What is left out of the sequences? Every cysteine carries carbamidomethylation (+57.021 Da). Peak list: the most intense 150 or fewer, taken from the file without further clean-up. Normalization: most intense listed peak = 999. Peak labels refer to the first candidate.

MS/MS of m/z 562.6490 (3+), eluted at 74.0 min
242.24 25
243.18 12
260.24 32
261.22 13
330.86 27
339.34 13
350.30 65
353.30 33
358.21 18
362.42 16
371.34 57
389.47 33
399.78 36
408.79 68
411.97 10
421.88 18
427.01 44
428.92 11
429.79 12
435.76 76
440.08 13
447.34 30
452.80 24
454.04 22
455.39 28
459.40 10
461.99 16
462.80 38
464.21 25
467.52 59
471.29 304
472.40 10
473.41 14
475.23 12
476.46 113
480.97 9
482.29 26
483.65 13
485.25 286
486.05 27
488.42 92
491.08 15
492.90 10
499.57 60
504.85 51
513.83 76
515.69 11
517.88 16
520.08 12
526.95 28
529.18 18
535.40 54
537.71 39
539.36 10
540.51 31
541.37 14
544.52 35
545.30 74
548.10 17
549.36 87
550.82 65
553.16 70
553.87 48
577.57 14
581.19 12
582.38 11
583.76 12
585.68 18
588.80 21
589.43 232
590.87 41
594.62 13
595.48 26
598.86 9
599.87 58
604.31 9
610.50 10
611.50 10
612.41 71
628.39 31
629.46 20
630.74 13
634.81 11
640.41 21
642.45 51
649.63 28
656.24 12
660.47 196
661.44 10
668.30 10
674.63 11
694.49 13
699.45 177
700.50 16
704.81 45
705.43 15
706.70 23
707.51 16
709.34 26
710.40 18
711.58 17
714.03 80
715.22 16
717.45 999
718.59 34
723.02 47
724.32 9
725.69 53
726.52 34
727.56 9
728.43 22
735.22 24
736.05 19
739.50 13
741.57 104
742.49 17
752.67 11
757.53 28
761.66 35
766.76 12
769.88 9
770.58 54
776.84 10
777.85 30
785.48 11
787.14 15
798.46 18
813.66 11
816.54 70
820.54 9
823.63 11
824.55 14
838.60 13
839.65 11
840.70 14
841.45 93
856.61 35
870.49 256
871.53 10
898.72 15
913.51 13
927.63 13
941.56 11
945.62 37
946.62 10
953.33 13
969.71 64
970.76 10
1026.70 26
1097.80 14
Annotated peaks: 260.24 is y2; 488.42 is y4; 589.43 is y5; 660.47 is y6; 717.45 is y7; 816.54 is y8; 408.79 is y8(2+); 945.62 is y9; 723.02 is y13(2+); 612.41 is b5; 741.57 is b6; 870.49 is b7; 435.76 is b7(2+); 969.71 is b8; 485.25 is b8(2+); 1026.70 is b9; 513.83 is b9(2+); 549.36 is b10(2+); 599.87 is b11(2+); 770.58 is b14(2+); 642.45 is y6-H2O; 699.45 is y7-H2O; 353.30 is b3-H2O; 482.29 is b4-NH3; 476.46 is b8-H2O(2+); 471.29 is y4-NH3 or a4; 714.03 is b13(2+) or y13-H2O(2+); 661.44 is y6 13C; 700.50 is y7-H2O 13C; 718.59 is y7 13C; 742.49 is b6 13C; 871.53 is b7 13C; 946.62 is y9 13C; 970.76 is b8 13C
Peptide call: LKEQLEEVGATVEIK, low; alternatively LKEQLEEVGATVELK, low
These differ only by I and L, which have the same mass.

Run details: The sample is from Staphylococcus aureus subsp. aureus str. Newman. Proteolysis was carried out with trypsin. For these spectra the fragmentation method was CID. MS2 resolution: low (0.5 m/z tolerance).